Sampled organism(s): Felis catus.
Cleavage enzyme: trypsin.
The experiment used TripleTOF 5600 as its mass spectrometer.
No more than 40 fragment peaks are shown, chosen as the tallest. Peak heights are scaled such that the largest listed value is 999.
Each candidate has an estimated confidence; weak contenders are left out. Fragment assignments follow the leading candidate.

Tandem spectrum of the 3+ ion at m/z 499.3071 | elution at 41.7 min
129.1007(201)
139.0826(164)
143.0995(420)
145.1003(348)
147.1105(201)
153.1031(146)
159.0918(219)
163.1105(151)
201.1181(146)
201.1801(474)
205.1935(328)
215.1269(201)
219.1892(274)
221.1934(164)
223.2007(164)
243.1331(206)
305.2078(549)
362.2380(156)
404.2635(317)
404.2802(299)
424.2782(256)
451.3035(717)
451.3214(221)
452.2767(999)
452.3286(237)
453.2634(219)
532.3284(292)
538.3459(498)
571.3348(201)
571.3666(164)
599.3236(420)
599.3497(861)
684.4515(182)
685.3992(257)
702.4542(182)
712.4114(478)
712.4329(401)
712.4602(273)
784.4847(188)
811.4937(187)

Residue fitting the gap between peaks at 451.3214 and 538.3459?
For a gap of 87.0245, the match is serine (S), with residue mass 87.0320.

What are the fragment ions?
451.3214 -> y1, 538.3459 -> y2, 784.4847 -> y4, 452.2767 -> b1, 599.3497 -> b2, 712.4329 -> b3, 811.4937 -> b4, 424.2782 -> a1, 684.4515 -> a3

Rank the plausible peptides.
[iTRAQ8plex]-FFLVFSK[iTRAQ8plex] [99%]

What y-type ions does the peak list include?
y1, y2 and y4.

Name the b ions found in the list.
b1, b2, b3 and b4.

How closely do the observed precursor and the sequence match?
Since the calculated m/z is 499.3093, the error works out to -4.4 ppm.

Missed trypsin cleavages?
There are none.